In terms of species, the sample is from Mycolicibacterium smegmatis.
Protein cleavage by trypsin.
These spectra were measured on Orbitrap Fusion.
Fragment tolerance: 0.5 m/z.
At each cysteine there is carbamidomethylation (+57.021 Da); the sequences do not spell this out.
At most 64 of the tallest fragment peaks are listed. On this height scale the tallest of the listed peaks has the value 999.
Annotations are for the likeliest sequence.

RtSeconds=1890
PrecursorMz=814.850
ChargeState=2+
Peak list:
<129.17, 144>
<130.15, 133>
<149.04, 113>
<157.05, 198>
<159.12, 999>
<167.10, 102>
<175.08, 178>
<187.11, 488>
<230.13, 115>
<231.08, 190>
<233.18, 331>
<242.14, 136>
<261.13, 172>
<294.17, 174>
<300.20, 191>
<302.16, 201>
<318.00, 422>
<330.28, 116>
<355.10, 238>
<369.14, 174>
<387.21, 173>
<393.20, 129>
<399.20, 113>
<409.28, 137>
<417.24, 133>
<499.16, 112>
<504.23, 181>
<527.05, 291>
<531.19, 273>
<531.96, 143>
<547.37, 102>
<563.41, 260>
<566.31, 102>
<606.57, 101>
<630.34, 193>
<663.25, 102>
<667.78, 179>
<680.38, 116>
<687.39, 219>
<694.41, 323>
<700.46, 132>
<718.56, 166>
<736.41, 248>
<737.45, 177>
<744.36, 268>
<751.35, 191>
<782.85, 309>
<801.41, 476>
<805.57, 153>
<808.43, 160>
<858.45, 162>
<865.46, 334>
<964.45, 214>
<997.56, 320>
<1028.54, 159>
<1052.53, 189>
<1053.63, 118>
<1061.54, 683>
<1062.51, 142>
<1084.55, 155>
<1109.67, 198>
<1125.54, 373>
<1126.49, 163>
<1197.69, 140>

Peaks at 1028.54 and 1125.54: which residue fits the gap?
Observed 97.00, residue mass 97.05, matched to proline (P).

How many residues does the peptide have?
Its length is 16 residues.

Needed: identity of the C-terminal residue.
Residue: lysine (K).

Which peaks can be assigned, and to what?
m/z 294.17: y2
m/z 393.20: y3
m/z 694.41: y6
m/z 751.35: y7
m/z 808.43: y8
m/z 865.46: y9
m/z 1028.54: y10
m/z 1125.54: y11
m/z 563.41: y11(2+)
m/z 187.11: b2
m/z 302.16: b3
m/z 417.24: b4
m/z 504.23: b5
m/z 129.17: y1-H2O
m/z 399.20: b4-H2O
m/z 159.12: a2
m/z 736.41: a7
m/z 1126.49: y11 13C

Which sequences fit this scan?
#1 SVDDSPYGGGPGM(ox)VM(ox)K 99%